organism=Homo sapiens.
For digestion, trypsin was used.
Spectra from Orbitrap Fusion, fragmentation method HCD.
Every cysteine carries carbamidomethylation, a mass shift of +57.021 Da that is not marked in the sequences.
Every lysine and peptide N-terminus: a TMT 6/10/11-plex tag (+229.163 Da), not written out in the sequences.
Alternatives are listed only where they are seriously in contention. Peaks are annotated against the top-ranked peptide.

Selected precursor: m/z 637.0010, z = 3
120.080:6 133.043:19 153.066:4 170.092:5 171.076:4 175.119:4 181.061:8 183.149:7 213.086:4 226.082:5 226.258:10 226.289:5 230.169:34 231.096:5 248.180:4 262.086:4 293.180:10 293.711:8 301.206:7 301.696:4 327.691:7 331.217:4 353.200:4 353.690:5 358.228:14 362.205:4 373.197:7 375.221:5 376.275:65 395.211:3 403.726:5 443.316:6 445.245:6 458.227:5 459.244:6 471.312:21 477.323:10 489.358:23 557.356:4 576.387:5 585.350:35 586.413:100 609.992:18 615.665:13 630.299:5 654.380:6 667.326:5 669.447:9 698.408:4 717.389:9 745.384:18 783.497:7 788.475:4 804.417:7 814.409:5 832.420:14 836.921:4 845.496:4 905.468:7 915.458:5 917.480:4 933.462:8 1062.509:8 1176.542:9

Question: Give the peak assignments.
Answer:
m/z 376.275: y1
m/z 489.358: y2
m/z 586.413: y3
m/z 293.711: y3++
m/z 301.206: b1
m/z 358.228: b2
m/z 471.312: b3
m/z 585.350: b4
m/z 745.384: b5
m/z 832.420: b6
m/z 933.462: b7
m/z 1062.509: b8
m/z 1176.542: b9
m/z 669.447: y4-CH4SO
m/z 814.409: b6-H2O
m/z 915.458: b7-H2O
m/z 443.316: a3
m/z 557.356: a4
m/z 717.389: a5
m/z 804.417: a6
m/z 905.468: a7
m/z 615.665: p-CH4SO+++
m/z 213.086: TE-H2O internal
m/z 231.096: TE internal
m/z 262.086: NM[+15.9949] internal
m/z 133.043: Imm-C(cam)
m/z 230.169: cleaved tag

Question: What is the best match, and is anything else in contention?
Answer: {"AGLNCSTENM[+15.9949]PIK": "99%"}